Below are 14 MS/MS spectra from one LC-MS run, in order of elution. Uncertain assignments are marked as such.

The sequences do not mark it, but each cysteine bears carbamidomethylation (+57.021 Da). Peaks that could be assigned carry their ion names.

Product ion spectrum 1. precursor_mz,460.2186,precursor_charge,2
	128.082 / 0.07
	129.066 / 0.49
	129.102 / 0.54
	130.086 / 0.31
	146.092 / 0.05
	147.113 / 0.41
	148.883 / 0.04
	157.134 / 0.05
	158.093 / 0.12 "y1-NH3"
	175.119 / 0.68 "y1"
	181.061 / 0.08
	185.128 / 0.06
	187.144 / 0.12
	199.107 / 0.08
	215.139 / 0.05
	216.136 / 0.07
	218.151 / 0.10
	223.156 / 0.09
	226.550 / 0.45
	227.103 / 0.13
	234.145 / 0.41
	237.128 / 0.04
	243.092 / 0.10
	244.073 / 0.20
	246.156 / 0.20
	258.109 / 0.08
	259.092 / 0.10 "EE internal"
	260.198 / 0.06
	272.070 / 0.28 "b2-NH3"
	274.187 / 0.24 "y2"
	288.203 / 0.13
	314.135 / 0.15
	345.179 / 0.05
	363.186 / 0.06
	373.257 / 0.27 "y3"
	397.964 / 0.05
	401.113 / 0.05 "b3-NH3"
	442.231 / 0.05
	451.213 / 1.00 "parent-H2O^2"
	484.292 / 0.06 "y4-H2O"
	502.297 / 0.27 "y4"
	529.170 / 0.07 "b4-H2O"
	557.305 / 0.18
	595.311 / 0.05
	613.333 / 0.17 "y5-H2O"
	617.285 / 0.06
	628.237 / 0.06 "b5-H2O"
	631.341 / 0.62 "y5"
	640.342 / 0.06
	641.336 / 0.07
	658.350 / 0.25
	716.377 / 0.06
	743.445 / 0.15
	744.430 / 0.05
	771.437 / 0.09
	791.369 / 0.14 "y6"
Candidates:
#1 QCEEVVR, 99%
Calculated mass: 918.4229 Da
Error: -0.3 ppm
Bond coverage: 6 of 6
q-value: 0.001

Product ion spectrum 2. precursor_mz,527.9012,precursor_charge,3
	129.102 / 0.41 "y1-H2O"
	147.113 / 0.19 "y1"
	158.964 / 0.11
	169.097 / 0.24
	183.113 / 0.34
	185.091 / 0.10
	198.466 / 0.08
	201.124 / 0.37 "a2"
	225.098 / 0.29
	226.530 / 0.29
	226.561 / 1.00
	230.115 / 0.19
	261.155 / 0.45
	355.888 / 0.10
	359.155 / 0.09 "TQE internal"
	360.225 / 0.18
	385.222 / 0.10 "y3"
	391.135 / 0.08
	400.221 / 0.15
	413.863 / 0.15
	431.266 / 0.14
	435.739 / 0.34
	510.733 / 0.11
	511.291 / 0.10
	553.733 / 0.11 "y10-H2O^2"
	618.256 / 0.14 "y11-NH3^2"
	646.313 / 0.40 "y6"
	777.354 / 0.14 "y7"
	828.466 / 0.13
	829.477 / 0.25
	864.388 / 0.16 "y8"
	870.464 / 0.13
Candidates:
#1 EVTQEMSMSSSHTK, 90%
Calculated mass: 1580.6811 Da
Error: +0.5 ppm
Bond coverage: 5 of 13
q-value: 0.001

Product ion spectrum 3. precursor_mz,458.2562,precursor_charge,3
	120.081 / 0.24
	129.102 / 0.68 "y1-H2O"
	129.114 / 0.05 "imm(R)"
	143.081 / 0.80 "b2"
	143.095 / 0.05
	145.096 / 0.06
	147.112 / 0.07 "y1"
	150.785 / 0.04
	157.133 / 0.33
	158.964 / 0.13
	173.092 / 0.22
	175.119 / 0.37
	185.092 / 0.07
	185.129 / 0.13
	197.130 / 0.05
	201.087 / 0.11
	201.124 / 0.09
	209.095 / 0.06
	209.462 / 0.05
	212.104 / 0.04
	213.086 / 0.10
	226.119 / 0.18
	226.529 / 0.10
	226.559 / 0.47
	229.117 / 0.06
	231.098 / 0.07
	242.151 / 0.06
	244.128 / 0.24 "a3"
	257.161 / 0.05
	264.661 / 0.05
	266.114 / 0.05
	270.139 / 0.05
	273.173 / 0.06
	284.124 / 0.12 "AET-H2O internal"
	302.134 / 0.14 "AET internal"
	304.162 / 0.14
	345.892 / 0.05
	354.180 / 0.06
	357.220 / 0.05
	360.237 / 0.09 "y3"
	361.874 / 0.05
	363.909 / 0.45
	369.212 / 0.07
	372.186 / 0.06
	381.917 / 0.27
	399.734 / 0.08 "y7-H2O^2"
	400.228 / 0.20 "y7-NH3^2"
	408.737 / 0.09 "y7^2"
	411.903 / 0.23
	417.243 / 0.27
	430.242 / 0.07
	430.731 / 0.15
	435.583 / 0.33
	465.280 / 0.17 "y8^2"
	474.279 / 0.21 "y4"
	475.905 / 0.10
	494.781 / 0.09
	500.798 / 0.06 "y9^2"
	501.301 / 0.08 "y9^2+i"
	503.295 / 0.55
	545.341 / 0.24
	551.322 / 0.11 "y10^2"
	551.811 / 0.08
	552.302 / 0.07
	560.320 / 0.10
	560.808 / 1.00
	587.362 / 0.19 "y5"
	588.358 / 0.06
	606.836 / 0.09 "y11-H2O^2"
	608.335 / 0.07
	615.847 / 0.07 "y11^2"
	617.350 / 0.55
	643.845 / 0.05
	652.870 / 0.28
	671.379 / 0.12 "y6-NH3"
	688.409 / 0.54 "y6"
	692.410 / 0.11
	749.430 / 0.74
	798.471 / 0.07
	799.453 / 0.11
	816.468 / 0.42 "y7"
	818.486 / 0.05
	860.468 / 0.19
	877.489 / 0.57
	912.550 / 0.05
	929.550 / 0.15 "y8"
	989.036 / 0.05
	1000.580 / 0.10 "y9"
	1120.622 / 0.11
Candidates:
#1 AAETALQTLNGRK, 99%
Calculated mass: 1371.7470 Da
Error: -0.2 ppm
Bond coverage: 10 of 12
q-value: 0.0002

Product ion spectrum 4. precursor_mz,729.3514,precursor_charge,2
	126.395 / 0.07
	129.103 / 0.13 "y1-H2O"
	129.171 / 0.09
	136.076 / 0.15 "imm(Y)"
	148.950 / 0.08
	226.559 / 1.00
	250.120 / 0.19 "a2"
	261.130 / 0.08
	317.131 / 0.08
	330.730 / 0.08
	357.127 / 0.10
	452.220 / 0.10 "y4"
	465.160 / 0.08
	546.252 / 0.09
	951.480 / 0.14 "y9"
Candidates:
#1 NYTQSLEVASMSK, 60%
#2 something else, 40%

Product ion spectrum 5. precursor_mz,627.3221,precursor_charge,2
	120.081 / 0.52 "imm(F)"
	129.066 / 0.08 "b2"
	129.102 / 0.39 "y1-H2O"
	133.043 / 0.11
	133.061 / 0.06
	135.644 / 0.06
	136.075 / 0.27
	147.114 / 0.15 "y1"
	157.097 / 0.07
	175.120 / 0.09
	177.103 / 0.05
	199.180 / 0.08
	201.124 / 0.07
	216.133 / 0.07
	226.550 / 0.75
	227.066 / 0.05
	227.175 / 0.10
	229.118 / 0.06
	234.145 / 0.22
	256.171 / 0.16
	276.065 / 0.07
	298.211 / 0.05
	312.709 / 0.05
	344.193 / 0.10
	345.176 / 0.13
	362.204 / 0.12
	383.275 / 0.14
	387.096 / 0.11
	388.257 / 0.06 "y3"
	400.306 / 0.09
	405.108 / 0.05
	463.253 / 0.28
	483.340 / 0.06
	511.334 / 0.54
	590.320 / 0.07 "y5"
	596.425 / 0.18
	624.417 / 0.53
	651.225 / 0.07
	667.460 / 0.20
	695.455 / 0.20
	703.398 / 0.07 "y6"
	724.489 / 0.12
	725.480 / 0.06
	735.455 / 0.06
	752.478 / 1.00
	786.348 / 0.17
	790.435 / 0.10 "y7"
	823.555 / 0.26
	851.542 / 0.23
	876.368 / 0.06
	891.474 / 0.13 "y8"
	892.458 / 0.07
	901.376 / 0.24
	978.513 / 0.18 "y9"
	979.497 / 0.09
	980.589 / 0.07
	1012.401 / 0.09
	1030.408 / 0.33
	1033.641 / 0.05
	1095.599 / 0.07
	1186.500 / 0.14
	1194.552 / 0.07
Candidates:
#1 AGFSTSLSDQLK, 90%
Calculated mass: 1252.6299 Da
Error: -0.2 ppm
Bond coverage: 8 of 11
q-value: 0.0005
Likely interfering peptide: RLLQLAGVEDCYTQSK (3+), giving y2 234.15, y3 362.20, b3 383.28, y4 463.25, b4 511.33, b5 624.42, b6 695.46, b7 752.48, y6 786.35, y7 901.38, b9 980.59, y10 1186.50

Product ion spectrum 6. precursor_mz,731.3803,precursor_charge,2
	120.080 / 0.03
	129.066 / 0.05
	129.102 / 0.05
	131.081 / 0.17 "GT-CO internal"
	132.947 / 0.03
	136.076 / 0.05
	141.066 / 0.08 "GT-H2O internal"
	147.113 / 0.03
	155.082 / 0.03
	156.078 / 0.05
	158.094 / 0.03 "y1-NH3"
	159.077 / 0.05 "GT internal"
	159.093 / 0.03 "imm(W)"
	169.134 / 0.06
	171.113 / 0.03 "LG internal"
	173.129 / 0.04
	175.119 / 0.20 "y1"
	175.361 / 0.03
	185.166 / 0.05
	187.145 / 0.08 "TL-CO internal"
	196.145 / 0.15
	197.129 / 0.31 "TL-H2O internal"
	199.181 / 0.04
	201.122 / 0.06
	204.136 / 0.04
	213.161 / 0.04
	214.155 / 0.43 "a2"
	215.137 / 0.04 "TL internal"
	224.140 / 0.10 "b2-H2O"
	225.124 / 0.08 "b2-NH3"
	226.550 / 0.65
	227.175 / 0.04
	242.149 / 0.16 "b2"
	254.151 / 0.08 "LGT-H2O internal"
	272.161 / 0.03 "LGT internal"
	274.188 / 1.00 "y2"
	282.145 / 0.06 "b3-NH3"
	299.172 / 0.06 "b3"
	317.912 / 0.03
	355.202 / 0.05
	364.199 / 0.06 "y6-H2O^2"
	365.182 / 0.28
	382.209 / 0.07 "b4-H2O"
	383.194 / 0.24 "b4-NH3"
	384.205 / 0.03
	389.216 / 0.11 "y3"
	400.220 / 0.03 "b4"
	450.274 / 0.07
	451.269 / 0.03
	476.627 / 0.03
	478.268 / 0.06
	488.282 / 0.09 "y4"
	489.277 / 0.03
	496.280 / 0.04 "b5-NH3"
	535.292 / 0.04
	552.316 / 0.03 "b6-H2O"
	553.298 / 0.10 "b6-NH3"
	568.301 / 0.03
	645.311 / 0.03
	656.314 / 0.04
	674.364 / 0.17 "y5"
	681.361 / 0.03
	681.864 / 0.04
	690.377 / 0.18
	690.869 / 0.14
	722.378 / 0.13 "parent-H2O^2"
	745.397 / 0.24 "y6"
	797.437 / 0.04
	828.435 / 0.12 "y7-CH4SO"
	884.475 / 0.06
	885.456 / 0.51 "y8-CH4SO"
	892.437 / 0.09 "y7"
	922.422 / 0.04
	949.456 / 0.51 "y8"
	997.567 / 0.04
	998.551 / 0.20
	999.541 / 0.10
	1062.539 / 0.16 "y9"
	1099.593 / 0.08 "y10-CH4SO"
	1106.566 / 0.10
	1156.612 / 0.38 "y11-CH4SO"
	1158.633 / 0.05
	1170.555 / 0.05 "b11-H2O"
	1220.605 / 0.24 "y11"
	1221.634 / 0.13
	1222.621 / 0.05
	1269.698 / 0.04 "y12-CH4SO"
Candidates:
#1 QLGTLGM[Oxidation]AWVDVR, 99%
Calculated mass: 1460.7446 Da
Error: +1.0 ppm
Bond coverage: 11 of 12
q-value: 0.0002

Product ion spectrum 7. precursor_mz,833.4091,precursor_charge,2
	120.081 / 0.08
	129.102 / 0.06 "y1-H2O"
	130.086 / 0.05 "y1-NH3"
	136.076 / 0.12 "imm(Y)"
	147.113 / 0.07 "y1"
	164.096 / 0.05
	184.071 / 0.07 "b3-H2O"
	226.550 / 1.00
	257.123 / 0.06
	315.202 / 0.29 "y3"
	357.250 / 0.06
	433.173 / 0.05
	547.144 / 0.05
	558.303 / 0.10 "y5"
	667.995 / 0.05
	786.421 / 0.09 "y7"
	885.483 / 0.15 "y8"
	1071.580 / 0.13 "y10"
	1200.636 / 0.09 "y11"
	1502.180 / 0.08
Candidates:
#1 GSGTYESVVLDGWPAK, 90%
Calculated mass: 1664.8046 Da
Error: -0.6 ppm
Bond coverage: 7 of 15
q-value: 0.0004

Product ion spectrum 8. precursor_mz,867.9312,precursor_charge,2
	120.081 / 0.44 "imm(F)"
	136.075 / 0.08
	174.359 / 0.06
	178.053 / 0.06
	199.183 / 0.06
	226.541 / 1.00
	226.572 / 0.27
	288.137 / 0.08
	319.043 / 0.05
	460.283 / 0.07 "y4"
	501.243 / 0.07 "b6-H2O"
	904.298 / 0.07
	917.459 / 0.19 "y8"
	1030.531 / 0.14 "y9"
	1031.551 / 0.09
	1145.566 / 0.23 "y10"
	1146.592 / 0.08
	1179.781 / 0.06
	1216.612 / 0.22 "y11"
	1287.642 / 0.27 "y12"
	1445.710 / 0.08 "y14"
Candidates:
#1 AAFGTAADLNDVEEALK, 90%
Calculated mass: 1733.8472 Da
Error: +0.4 ppm
Bond coverage: 7 of 16
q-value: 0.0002

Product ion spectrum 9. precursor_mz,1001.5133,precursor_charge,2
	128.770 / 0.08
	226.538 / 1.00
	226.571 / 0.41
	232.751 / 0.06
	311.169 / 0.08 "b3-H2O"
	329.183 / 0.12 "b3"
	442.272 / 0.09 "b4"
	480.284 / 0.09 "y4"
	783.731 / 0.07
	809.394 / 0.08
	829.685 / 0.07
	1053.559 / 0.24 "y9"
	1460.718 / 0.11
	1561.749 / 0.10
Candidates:
#1 ISQLTGFSDPIYAEAYVK, 60%
#2 something else, 40%

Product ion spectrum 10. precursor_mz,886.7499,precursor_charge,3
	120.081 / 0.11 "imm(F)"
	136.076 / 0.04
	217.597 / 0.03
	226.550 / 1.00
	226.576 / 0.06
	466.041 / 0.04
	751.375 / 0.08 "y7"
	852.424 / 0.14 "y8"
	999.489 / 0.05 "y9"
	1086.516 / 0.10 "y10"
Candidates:
#1 NVGEAVVESQDVDMVSFTGSEFVGR, 60%
#2 something else, 40%

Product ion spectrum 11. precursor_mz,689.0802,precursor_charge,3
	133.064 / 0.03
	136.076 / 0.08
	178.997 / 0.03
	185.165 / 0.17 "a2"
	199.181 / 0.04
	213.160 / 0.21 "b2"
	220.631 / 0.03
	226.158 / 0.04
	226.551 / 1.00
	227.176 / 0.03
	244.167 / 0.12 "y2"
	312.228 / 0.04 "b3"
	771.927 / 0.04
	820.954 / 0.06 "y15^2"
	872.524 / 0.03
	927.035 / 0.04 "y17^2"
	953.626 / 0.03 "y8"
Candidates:
#1 VIVIVGTVTDDVRLLEVPK, 90%
Calculated mass: 2064.2194 Da
Error: -0.3 ppm
Bond coverage: 5 of 18
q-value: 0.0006

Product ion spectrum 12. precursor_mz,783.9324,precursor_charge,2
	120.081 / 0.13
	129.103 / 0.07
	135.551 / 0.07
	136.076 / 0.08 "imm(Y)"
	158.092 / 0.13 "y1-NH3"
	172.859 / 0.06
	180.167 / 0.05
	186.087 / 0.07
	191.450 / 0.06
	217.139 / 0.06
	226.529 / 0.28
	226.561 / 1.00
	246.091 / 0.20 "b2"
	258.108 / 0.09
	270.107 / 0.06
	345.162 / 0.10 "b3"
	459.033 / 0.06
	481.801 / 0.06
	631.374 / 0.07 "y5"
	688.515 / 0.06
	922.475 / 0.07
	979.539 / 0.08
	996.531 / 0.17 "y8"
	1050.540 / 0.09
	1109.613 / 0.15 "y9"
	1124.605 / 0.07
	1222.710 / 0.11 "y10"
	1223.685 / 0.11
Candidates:
#1 MNVLLTTYEITLR, 90%
Calculated mass: 1565.8487 Da
Error: +1.0 ppm
Bond coverage: 5 of 12
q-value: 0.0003

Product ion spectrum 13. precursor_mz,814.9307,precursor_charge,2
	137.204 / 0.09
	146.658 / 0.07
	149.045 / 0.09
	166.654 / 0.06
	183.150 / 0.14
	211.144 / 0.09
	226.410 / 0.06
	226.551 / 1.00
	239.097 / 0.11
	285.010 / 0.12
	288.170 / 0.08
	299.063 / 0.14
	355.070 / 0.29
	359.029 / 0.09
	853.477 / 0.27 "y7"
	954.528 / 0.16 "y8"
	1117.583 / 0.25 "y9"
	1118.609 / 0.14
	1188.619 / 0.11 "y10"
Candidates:
#1 [Acetyl]-STPLAYTPIEEIPR, 90%
Calculated mass: 1627.8457 Da
Error: +0.7 ppm
Bond coverage: 4 of 13
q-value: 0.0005

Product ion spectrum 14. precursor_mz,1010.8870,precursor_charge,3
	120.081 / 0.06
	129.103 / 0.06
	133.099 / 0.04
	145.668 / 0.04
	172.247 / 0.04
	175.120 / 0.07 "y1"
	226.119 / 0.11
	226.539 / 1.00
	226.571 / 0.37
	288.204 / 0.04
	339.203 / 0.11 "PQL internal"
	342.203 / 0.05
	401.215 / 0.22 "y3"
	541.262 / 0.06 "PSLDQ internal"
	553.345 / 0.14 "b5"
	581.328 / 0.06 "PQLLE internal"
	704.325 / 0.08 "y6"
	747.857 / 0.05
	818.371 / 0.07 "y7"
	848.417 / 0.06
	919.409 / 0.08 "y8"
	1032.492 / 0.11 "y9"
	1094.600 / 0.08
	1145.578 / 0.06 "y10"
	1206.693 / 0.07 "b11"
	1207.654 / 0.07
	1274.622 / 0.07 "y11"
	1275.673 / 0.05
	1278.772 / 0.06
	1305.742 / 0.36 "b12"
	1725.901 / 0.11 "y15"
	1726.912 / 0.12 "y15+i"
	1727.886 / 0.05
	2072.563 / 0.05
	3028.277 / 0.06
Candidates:
#1 RVSPIPSLDQLVPQLLELLTNTSDPER, 90%
Calculated mass: 3029.6397 Da
Error: -0.2 ppm
Bond coverage: 11 of 26
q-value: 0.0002

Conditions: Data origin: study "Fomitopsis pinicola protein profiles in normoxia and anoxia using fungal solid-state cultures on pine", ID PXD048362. The sample was prepared from Fomitopsis pinicola. Enzyme: trypsin. The experiment used Orbitrap Exploris 480 as its mass spectrometer.